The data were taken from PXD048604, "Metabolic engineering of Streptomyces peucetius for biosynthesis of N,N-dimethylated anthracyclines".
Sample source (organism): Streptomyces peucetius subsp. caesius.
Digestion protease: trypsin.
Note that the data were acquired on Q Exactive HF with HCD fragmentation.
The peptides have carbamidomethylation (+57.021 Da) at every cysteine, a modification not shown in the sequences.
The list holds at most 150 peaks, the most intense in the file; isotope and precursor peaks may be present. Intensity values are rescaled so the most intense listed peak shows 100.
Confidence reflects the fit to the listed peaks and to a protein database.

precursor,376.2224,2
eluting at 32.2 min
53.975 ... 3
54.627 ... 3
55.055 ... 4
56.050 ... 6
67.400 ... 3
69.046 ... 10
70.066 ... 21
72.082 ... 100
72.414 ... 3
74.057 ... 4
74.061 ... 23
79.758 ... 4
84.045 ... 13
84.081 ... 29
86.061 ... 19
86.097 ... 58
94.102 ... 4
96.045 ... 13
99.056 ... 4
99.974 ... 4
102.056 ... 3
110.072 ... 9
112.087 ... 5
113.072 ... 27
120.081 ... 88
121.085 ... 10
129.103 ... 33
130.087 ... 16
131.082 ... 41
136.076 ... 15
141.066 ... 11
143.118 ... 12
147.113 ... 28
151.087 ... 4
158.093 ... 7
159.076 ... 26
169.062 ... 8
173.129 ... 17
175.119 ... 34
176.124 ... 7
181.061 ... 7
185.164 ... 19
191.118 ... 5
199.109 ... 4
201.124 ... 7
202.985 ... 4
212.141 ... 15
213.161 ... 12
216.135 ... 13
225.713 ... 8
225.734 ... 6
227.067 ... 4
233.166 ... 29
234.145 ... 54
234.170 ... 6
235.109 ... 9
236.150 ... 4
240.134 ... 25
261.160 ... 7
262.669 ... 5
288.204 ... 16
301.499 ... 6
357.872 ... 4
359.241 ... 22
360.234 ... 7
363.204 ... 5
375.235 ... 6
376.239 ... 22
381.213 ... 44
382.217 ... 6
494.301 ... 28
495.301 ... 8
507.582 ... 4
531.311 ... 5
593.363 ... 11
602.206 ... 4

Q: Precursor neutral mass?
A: Result 750.430 Da; calc: (m/z − 1.00728) × 2.

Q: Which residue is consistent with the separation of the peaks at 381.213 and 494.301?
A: A gap of 113.088 fits leucine or isoleucine (L/I), residue mass 113.084.

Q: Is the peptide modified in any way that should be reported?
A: Nope.

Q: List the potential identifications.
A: {"GTVLFSK": "near certain, 99%"}

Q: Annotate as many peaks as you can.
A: [(72.082, "imm(V)"), (120.081, "imm(F)"), (86.097, "imm(L/I)"), (234.145, "y2"), (381.213, "y3"), (131.082, "a2"), (129.103, "y1-H2O"), (84.081, "imm(K-NH3)"), (233.166, "int LF-CO"), (147.113, "y1"), (494.301, "y4"), (159.076, "b2"), (240.134, "b3-H2O"), (74.061, "imm(T)"), (185.164, "int VL-CO"), (173.129, "int TV-CO"), (130.087, "y1-NH3"), (216.135, "y2-H2O"), (213.161, "int VL"), (593.363, "y5"), (141.066, "b2-H2O"), (121.085, "imm(F) iso1"), (235.109, "int FS"), (495.301, "y4 iso1"), (201.124, "int TV"), (261.160, "int LF"), (382.217, "y3 iso1"), (234.170, "int LF-CO iso1"), (363.204, "y3-H2O")]

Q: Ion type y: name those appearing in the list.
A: y1, y2, y3, y4 and y5.